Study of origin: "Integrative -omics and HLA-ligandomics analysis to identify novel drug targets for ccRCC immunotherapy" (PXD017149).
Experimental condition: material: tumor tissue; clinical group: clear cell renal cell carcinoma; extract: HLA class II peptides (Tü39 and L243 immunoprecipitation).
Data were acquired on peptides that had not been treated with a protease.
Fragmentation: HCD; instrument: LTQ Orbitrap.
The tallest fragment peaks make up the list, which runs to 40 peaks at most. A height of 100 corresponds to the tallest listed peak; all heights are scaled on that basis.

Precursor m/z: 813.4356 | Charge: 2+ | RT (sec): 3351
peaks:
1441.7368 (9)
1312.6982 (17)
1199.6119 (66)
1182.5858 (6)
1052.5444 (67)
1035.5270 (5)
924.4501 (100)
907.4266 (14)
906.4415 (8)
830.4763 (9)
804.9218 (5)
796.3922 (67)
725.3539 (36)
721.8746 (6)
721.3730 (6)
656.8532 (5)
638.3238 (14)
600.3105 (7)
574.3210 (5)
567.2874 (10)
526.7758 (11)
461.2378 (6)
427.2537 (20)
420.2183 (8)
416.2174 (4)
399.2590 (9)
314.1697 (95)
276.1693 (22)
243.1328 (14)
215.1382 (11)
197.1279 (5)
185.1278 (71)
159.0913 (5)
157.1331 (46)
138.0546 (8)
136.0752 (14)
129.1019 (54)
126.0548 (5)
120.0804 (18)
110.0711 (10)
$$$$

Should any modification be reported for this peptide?
No, none to report.

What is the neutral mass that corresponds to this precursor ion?
Take the m/z, subtract 1.00728, multiply what remains by 2, and you get 1624.857 Da.

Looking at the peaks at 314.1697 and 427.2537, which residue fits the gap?
Peak-to-peak difference 113.0840; matches leucine or isoleucine (L/I), residue mass 113.0841.

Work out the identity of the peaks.
924.4501 y9; 314.1697 b3; 185.1278 b2; 1052.5444 y10; 796.3922 y8; 1199.6119 y11; 157.1331 a2; 725.3539 y7; 276.1693 int(FK); 427.2537 b4; 120.0804 imm(F); 1312.6982 y12; 907.4266 y9-NH3; 243.1328 int(LE); 638.3238 y6; 526.7758 y10^2+; 215.1382 int(LE-CO); 567.2874 y5; 830.4763 b7; 1441.7368 y13; 399.2590 a4; 906.4415 y9-H2O; 420.2183 y4; 600.3105 y11^2+; 1182.5858 y11-NH3; 721.8746 y13^2+ 13C; 721.3730 y13^2+; 804.9218 prec-NH3^2+; 1035.5270 y10-NH3; 574.3210 b5; 656.8532 y12^2+

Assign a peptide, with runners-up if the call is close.
1. ALEIFKQASAFSRAS (near certain)

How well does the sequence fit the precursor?
Referenced to the computed m/z of 813.4359, the error is -0.4 ppm.

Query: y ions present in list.
y4, y5, y6, y7, y8, y9, y10, y11, y12 and y13.

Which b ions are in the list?
b2, b3, b4, b5 and b7.

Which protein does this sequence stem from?
Transforming growth factor-beta-induced protein ig-h3 (TGFBI, Q15582), residues 650 to 664.